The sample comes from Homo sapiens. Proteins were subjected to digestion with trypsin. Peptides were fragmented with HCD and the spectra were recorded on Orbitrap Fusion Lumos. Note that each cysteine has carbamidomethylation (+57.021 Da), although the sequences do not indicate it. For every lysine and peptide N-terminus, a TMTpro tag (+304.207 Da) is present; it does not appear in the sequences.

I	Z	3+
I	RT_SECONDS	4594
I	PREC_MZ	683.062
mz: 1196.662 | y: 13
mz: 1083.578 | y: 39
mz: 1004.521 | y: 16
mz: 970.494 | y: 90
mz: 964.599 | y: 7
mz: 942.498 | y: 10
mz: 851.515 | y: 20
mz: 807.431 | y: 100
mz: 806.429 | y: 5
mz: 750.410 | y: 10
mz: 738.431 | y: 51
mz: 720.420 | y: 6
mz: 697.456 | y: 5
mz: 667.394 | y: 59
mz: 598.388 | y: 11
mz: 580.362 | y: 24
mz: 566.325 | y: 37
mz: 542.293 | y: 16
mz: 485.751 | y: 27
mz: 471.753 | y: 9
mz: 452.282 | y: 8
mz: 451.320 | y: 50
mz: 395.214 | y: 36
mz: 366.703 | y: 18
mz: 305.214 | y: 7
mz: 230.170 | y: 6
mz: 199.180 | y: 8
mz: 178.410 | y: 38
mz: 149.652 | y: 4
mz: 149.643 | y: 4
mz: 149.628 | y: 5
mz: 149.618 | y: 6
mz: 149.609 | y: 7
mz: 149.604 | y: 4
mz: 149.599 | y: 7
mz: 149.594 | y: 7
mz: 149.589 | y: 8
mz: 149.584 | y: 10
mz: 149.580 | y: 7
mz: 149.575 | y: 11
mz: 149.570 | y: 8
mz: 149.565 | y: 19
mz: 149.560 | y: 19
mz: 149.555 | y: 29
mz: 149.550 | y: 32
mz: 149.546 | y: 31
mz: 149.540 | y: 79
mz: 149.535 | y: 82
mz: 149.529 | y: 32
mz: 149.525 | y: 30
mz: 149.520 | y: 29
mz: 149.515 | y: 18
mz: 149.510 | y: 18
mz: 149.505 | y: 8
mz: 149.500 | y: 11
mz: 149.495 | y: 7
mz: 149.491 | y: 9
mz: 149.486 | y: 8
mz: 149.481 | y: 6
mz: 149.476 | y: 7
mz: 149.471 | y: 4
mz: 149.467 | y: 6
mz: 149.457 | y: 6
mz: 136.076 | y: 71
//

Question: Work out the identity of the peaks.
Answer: y1 451.320; y2 580.362; y3 667.394; y4 738.431; y5 851.515; y6 964.599; b1 452.282; b2 566.325; b4 750.410; b5 807.431; b6 970.494; b7 1083.578; b8 1196.662; y4-H2O 720.420; a6 942.498; immonium Y 136.076; cleaved tag 305.214

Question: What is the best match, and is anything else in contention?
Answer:
- FNPSGYLLLASEK, probability 99%

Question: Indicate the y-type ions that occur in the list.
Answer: y1, y2, y3, y4, y5 and y6.

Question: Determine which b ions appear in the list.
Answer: b1, b2, b4, b5, b6, b7 and b8.

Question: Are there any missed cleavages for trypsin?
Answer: It has none.